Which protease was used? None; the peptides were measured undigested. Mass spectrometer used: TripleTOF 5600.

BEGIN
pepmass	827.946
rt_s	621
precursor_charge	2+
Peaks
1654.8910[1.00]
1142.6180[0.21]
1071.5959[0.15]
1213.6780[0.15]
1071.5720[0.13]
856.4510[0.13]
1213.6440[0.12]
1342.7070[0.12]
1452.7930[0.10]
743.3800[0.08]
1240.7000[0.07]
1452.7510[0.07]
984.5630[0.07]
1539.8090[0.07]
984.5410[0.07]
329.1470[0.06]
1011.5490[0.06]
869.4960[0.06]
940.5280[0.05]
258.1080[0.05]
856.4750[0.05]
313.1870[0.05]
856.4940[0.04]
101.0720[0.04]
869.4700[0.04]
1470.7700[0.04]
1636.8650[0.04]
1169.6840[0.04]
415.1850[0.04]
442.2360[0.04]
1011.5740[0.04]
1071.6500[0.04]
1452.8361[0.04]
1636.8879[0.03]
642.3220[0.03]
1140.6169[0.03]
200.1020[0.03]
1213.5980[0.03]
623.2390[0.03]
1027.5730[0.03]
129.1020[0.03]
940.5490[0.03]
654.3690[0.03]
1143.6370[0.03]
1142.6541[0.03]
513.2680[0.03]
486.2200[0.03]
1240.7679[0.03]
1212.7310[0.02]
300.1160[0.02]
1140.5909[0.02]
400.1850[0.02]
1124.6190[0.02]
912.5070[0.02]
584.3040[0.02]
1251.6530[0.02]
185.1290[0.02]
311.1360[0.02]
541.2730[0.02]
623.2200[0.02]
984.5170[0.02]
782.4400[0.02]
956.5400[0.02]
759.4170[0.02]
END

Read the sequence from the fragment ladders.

From precursor m/z 827.946 and charge 2+, the neutral mass comes to 1653.877 Da.

y ladder, read from the C-terminal end, beginning with water plus a proton (19.018):
y 415.1850: +396.1672 = residues not identified by this step
y 486.2200: +71.0350 = A
y 642.3220: +156.1020 = R
y 743.3800: +101.0580 = T
y 856.4510: +113.0710 = L/I
y 984.5410: +128.0900 = K
y 1071.5720: +87.0310 = S
y 1142.6180: +71.0460 = A
y 1213.6440: +71.0260 = A
From the final y ion to the full peptide (MH+): 441.24 = residues not identified by this step

b series, N-terminal end first, starting from the mass of a proton (1.007):
b2 185.1290: +184.1217 = a gap that could be A + L/I
b3 313.1870: +128.0580 = Q
b4 442.2360: +129.0490 = E
b5 513.2680: +71.0320 = A
b6 584.3040: +71.0360 = A
b 912.5070: +328.2030 = residues not identified by this step
b 1240.7000: +328.1930 = residues not identified by this step
b 1452.7930: +212.0930 = a gap that could be D + P
b 1539.8090: +87.0160 = S
MH+ less water exceeds the last b ion by 97.07, corresponding to P

Reading, N- to C-terminus: [gap 184.1217]QEAASKLTRA[gap 212.0930]SP (unresolved stretches are given as masses). I and L are not distinguished.

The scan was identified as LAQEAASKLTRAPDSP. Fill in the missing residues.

LA accounts for the 184.1217 gap (calc. 184.121).
PD accounts for the 212.0930 gap (calc. 212.080).
Its calculated mass is 1653.869 Da, and the precursor gives 1653.877.

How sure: 99%
Peak annotations: {"415.1850": "y4", "486.2200": "y5", "642.3220": "y6", "743.3800": "y7", "856.4510": "y8", "984.5410": "y9", "1071.5720": "y10", "1142.6180": "y11", "1213.6440": "y12", "1342.7070": "y13", "1470.7700": "y14", "185.1290": "b2", "313.1870": "b3", "442.2360": "b4", "513.2680": "b5", "584.3040": "b6", "912.5070": "b9", "1169.6840": "b11", "1240.7000": "b12", "1452.7930": "b14", "1539.8090": "b15", "300.1160": "y3-H2O", "1124.6190": "y11-H2O", "1452.7510": "y14-H2O", "311.1360": "internal-AQE-H2O", "329.1470": "internal-AQE", "400.1850": "internal-AQEA", "101.0720": "immonium Q"}